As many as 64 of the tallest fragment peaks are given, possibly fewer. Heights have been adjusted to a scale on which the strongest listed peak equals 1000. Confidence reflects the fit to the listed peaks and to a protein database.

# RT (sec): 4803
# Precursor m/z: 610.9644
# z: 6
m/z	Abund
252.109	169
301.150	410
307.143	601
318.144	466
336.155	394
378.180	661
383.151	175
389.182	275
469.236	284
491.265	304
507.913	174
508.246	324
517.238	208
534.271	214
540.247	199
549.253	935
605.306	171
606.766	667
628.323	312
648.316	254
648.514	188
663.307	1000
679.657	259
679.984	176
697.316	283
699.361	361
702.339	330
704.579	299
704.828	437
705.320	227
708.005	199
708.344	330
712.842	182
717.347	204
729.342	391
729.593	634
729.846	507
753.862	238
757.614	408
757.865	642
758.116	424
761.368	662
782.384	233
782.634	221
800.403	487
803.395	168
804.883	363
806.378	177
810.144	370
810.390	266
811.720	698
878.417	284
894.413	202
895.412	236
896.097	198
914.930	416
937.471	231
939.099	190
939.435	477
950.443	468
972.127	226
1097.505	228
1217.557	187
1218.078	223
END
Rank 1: SFTAQVIVMNHPGEIHAGYSPVLDC[+57.0215]HTAHIAC[+57.0215]K, probability 99%
Formula: C160H246N46O47S3
Calculated mass: 3659.7436 Da
Mass error: -0.2 ppm
Matched intensity: 59%
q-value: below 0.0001
Residues the ladder does not order: S1-T3, A4-I7, N10-H11, P12-E14, G18-Y19, C32-K33
Peak annotations: int(NH) at 252.109, int(TAQ) at 301.150, y2 at 307.143, b3-H2O at 318.144, b3 at 336.155, y3 at 378.180, int(MNH) at 383.151, b4-H2O at 389.182, y8++ at 469.236, y4 at 491.265, y13+++ at 507.913, b5-H2O at 517.238, y9-H2O++ at 540.247, y9++ at 549.253, int(PGEIHA) at 605.306, y10++ at 606.766, y5 at 628.323, y11++ at 663.307, y18+++ at 679.657, y6 at 699.361, y12++ at 712.842, y19+++ at 717.347, y13++ at 761.368, y7 at 800.403, y14++ at 804.883, y22+++ at 811.720, y24+++ at 895.412, y16++ at 914.930, y8 at 937.471, y25+++ at 939.099, y25+++ M+1 at 939.435, y17++ at 950.443, y26+++ at 972.127, y9 at 1097.505

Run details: Material from Nematostella vectensis was analysed. The digest was prepared with trypsin. The peptide ions were fragmented by HCD; the mass spectrometer was Q Exactive.